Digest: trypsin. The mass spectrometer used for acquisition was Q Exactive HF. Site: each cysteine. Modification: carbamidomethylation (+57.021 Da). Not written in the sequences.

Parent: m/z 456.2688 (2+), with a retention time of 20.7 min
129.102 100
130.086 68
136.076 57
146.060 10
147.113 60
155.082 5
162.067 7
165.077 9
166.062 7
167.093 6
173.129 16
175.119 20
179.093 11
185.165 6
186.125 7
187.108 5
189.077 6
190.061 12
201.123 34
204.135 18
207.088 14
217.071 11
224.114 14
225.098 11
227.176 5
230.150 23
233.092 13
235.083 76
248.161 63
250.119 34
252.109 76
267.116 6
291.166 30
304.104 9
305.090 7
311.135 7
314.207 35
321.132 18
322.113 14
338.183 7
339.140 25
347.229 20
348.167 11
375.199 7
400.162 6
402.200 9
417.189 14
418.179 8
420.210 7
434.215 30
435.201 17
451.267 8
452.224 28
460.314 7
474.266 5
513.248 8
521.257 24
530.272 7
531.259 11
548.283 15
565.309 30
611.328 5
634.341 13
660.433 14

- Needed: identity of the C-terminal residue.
  It is lysine (K).

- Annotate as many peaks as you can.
  147.11 (y(1) +K) | 248.16 (y(2) +T) | 347.23 (y(3) +V) | 460.31 (y(4) +L) | 660.43 (y(6) +SL) | 252.11 (b(2) +NH) | 339.14 (b(3) +S) | 452.22 (b(4) +L) | 565.31 (b(5) +L) | 129.10 (y(1)-H2O) | 130.09 (y(1)-NH3) | 230.15 (y(2)-H2O) | 235.08 (b(2)-NH3) | 321.13 (b(3)-H2O) | 322.11 (b(3)-NH3) | 434.22 (b(4)-H2O) | 435.20 (b(4)-NH3) | 548.28 (b(5)-NH3) | 224.11 (a(2)) | 173.13 (internal SL-CO) | 201.12 (internal SL) | 207.09 (internal HS-H2O) | 225.10 (internal HS) | 227.18 (internal LL) | 314.21 (internal SLL) | 338.18 (internal HSL) | 451.27 (internal HSLL)

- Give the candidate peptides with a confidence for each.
  NHSLLVTK
Est. probability: 0.99
Apparently also in the isolation window: NYITESGK/2 at m/z 456.23, with 204.14 (y(2)) | 291.17 (y(3)) | 420.21 (y(4)) | 521.26 (y(5)) | 634.34 (y(6))